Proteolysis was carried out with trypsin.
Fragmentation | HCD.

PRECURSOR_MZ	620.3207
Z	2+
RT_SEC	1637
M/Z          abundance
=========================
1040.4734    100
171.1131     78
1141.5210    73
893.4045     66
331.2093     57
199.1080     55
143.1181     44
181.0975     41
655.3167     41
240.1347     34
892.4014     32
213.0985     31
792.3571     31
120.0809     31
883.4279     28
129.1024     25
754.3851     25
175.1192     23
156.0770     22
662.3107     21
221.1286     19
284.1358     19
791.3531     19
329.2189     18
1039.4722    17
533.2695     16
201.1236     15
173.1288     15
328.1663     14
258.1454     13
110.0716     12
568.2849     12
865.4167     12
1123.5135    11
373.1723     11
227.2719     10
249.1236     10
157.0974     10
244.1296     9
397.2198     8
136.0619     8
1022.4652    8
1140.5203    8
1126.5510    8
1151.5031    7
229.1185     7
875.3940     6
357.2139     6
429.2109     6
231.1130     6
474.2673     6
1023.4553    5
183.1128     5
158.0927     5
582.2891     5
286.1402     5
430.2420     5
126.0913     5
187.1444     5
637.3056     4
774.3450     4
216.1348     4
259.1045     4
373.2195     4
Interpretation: LSGVEVSGNLAGH
Confidence in the match: 99%
Could also be: none
Mods: none
Elemental formula: C52H86N16O19
Calculated monoisotopic mass: 1238.6255 Da
Error: +1.1 ppm
Intensity explained: 28%
Order taken from the database: G8-N9
Labelled peaks: 110.07 -> imm H; 156.08 -> y1; 173.13 -> a2; 183.11 -> b2-H2O; 201.12 -> b2; 213.10 -> y2; 240.13 -> b3-H2O; 244.13 -> internal SGV; 258.15 -> b3; 259.10 -> internal SGN; 284.14 -> y3; 286.14 -> internal GVE; 329.22 -> a4; 357.21 -> b4; 373.17 -> internal SGVE; 397.22 -> y4; 568.28 -> y6; 637.31 -> y7-H2O; 655.32 -> y7; 754.39 -> y8; 865.42 -> y9-H2O; 883.43 -> y9; 1126.55 -> y12